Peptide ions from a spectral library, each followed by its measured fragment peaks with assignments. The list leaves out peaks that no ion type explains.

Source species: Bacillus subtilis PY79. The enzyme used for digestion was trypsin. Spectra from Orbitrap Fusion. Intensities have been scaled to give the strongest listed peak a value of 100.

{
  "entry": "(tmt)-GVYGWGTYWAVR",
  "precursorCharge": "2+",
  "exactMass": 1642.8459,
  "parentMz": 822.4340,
  "masses": [136.076, 159.092, 175.119, 230.171, 257.161, 259.198, 287.192, 328.198, 358.266, 386.261, 549.326, 606.347, 792.425, 849.449, 932.488, 950.498, 1085.565, 1095.546, 1113.550, 1258.610, 1370.682],
  "heights": [27, 28, 31, 100, 7, 6, 17, 7, 21, 21, 10, 19, 11, 28, 16, 18, 12, 24, 14, 15, 13],
  "label": ["Imm-Y", "Imm-W", "y1", "cleaved tag", "y2-NH3", "a1", "b1", "y3-NH3", "a2", "b2", "b3", "b4", "b5", "b6", "b7-H2O", "b7", "a8", "y9", "b8", "y10", "b10"]
}
ID confidence: 0.99

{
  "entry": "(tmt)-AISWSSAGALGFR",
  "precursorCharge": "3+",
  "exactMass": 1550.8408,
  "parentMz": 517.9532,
  "masses": [120.081, 158.093, 159.077, 159.092, 175.119, 177.103, 200.103, 205.098, 216.098, 230.171, 273.213, 274.119, 287.136, 301.208, 305.162, 322.188, 362.183, 379.210, 386.298, 414.293, 473.330, 475.268, 483.315, 492.295, 501.325, 563.332, 603.329, 620.354, 659.410, 669.395, 687.406, 691.391, 746.443, 756.427, 774.438, 778.424, 833.474, 843.460, 861.470, 865.456, 989.530],
  "heights": [10, 8, 4, 50, 18, 8, 3, 3, 5, 34, 8, 3, 3, 31, 9, 3, 14, 31, 12, 49, 10, 8, 24, 29, 100, 16, 4, 95, 22, 12, 24, 31, 4, 26, 15, 31, 3, 23, 6, 18, 6],
  "label": ["Imm-F", "y1-NH3", "int SA", "Imm-W", "y1", "int GF-CO", "int AGA", "int GF", "int SAG", "cleaved tag", "a1", "int SW", "int SAGA", "b1", "y2-NH3", "y2", "y3-NH3", "y3", "a2", "b2", "a3", "y4-NH3", "b3-H2O", "y4", "b3", "y5", "y6-NH3", "y6", "a4", "b4-H2O", "b4", "y7", "a5", "b5-H2O", "b5", "y8", "a6", "b6-H2O", "b6", "y9", "b8"]
}
ID confidence: 0.99